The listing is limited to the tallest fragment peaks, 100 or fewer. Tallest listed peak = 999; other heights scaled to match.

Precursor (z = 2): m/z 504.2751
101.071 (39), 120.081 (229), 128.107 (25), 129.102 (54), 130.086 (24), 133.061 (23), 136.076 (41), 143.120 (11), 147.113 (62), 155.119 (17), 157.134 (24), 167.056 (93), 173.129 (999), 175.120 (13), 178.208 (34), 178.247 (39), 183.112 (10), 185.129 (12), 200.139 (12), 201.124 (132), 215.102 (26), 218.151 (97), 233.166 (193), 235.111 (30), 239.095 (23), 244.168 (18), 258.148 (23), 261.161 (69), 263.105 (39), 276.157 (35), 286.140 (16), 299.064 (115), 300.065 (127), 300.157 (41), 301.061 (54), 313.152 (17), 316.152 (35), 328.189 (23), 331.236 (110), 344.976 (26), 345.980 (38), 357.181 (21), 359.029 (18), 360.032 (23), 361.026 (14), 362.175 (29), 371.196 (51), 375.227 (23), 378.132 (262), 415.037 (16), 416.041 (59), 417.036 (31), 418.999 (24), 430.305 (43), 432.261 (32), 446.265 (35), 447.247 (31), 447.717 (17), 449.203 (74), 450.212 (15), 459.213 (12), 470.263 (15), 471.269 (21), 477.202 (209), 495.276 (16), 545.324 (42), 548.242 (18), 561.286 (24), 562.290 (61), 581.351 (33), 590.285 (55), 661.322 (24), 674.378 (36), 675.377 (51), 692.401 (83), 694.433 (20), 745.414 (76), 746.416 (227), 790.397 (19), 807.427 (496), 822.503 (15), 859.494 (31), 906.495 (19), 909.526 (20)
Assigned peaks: Imm-F (120.08), y1-H2O+ (129.10), y1-NH3+ (130.09), y1+ (147.11), internal IA-CO (157.13), a2+ (173.13), b2-H2O+ (183.11), internal IA (185.13), y2-H2O+ (200.14), b2+ (201.12), internal VD (215.10), y2+ (218.15), internal DF (263.11), b3+ (316.15), internal DVI (328.19), y3+ (331.24), internal VDF (362.18), internal DFD (378.13), y4+ (430.31), internal VDFD (477.20), parent-H2O++ (495.28), y6-NH3+ (675.38), y6+ (692.40), b7+ (790.40), y7+ (807.43), y8+ (906.50)
Top hit: TVDFDVIAK - 0.99
Modifications: none | Chemical formula: C46H74N10O15 | Theoretical neutral mass: 1006.5335 Da | Matched intensity: 57% | Cleavages seen: 7 of 8 | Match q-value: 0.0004 | Precursor neutral mass: 1006.536 Da | Stretches of unproven order: F4-D5

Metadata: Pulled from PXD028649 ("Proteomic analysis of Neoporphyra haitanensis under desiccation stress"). Sample: Pyropia haitanensis. Freeze-dried thalli lysed in SDT buffer, acetone-precipitated, trypsin-digested, desalted; peptides fractionated and analysed by nano-LC (Easy-nLC 1200, PepMap C18) MS/MS on an Orbitrap Fusion Lumos; label-free quantification. Sample details: material: thalli; treatment: desiccation to 5% relative water content. Proteins were subjected to digestion with trypsin. Peptides were fragmented with HCD and the spectra were recorded on Orbitrap Fusion Lumos.